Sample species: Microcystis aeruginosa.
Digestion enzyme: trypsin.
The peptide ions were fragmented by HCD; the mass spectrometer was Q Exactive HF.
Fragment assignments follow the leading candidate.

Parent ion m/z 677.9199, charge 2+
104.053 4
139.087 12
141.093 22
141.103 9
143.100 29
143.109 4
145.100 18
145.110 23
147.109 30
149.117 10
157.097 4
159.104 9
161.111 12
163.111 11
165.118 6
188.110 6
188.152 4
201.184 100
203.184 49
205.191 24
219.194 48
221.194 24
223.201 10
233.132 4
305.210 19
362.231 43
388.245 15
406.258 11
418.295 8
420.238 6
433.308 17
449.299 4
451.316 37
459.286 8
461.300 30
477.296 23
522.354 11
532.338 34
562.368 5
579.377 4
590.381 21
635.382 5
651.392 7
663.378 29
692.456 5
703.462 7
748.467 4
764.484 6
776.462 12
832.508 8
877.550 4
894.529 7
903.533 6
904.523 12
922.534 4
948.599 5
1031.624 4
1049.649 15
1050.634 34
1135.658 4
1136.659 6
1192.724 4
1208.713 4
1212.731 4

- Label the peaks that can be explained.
  imm(M) (104.05); intact tag (305.21); b1+ (362.23); a2+ (433.31); y1+ (451.32); b2+ (461.30); b3+ (532.34); y2+ (579.38); a4+ (635.38); b4+ (663.38); y3+ (692.46); a5+ (748.47); b5+ (776.46); y5+ (894.53); b6+ (904.52)

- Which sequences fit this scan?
  - (+304.21)-GVAMLQK(+304.21) - 0.99